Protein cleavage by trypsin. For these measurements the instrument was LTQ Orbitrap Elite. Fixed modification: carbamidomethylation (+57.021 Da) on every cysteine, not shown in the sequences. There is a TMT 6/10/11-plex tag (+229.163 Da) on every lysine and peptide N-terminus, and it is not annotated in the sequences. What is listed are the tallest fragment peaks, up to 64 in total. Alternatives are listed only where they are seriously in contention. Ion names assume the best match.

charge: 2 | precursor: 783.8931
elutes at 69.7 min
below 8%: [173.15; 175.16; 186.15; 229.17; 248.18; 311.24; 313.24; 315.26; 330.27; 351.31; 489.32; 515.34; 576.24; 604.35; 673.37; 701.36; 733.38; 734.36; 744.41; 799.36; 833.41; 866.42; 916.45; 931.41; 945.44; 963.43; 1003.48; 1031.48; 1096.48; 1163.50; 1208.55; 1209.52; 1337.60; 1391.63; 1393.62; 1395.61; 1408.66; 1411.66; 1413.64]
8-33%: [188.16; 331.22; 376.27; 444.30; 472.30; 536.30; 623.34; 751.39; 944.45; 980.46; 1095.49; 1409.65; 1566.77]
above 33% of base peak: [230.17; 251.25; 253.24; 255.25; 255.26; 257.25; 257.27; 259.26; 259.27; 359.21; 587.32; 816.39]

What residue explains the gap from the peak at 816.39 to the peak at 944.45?
The difference is 128.06, which corresponds to glutamine (Q), residue mass 128.06.

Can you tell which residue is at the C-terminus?
Lysine, symbol K.

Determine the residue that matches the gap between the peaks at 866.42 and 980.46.
Gap 114.04: asparagine (N), residue mass 114.04.

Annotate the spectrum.
y1 (376.27), y2 (536.30), y3 (623.34), y4 (751.39), y5 (866.42), y6 (980.46), y7 (1095.49), b1 (359.21), b2 (472.30), b3 (587.32), b4 (701.36), b5 (816.39), b6 (944.45), b7 (1031.48), y4-18 (733.38), y4-17 (734.36), y6-17 (963.43), b5-17 (799.36), a1 (331.22), a2 (444.30), a4 (673.37), a6 (916.45), prec (1566.77), intact tag (230.17)

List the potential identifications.
EIDNDQSCK (0.99)

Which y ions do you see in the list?
y1, y2, y3, y4, y5, y6 and y7.